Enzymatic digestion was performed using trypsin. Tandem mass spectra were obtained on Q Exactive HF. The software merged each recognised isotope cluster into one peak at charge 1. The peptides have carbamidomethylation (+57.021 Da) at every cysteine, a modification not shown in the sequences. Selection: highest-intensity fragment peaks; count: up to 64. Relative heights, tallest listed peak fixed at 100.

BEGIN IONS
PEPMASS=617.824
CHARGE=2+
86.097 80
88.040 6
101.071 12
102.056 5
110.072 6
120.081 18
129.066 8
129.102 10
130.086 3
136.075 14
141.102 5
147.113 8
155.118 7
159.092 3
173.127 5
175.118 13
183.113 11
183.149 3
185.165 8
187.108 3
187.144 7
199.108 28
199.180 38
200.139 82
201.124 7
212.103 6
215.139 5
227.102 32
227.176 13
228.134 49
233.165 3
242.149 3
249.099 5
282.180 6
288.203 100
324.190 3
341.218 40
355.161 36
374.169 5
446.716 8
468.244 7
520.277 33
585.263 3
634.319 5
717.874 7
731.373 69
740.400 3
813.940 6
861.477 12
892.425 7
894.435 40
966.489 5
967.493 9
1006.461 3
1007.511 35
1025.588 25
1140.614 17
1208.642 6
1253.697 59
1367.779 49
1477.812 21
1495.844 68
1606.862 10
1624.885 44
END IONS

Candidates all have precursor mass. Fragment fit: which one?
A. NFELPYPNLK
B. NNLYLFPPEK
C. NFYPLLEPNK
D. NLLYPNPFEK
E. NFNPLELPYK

Choice D, NLLYPNPFEK. Matches among the b and y ions: 1 for A, 1 for B, 1 for C, 8 for D and 1 for E.

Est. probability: 0.99
Fragment assignments: immonium L/I at 86.097 | immonium E at 102.056 | immonium F at 120.081 | y1-H2O at 129.102 | y1-NH3 at 130.086 | immonium Y at 136.075 | y1 at 147.113 | a2 at 200.139 | b2 at 228.134 | b3-NH3 at 324.190 | b3 at 341.218 | internal-PFE at 374.169 | y4 at 520.277 | internal-PNPFE at 585.263 | y5 at 634.319 | y6 at 731.373 | y7 at 894.435 | y8 at 1007.511